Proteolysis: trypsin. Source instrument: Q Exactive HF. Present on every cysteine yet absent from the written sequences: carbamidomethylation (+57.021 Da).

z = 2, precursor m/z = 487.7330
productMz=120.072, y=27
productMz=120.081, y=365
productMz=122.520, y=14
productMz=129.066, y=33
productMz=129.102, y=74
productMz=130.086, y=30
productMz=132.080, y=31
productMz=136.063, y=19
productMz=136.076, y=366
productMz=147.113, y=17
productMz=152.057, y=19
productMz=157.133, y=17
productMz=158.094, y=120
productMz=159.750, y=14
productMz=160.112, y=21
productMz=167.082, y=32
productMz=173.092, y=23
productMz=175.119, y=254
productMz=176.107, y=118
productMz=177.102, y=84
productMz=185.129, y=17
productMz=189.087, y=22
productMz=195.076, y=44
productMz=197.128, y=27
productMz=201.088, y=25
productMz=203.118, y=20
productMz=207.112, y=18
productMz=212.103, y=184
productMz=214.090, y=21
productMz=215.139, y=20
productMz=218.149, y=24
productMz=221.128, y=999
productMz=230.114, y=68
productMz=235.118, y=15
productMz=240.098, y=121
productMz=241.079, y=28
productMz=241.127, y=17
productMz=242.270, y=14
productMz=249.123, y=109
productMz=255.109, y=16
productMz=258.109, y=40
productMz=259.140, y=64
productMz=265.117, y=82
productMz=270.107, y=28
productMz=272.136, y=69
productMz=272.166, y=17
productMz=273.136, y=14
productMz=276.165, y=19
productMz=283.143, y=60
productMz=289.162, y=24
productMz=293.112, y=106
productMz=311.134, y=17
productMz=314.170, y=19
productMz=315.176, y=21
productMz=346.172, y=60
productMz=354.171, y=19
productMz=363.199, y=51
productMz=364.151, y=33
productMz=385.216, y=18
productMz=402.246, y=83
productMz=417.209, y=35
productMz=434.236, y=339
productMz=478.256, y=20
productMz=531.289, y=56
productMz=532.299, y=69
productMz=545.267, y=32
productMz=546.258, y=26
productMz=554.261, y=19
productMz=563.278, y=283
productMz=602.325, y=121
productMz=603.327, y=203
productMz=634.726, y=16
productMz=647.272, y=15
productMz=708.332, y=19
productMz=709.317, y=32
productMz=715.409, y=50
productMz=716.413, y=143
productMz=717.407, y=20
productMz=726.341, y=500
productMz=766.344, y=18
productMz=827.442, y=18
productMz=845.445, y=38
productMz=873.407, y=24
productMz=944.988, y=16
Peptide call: TFYEASTR
Reliability: very high, 99%
Error: +1.0 ppm; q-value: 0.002; Taxon: Planoprotostelium fungivorum; Precursor neutral mass: 973.451 Da; Cleavage: one end was not made by the enzyme; Residues whose order the peaks leave open: none
What each peak is: 221.128 = a_2 | 726.341 = y_6 | 136.076 = immonium Y | 120.081 = immonium F | 434.236 = y_4 | 563.278 = y_5 | 175.119 = y_1 | 158.094 = y_1-NH3 | 249.123 = b_2 | 293.112 = YE internal | 265.117 = YE-CO internal | 259.140 = y_2-NH3 | 346.172 = y_3-NH3 | 363.199 = y_3 | 417.209 = y_4-NH3 | 364.151 = YEA internal | 709.317 = y_6-NH3 | 545.267 = y_5-H2O | 201.088 = EA internal | 873.407 = y_7 | 173.092 = EA-CO internal | 189.087 = ST internal | 708.332 = y_6-H2O | 276.165 = y_2 | 273.136 = y_5-H2O²⁺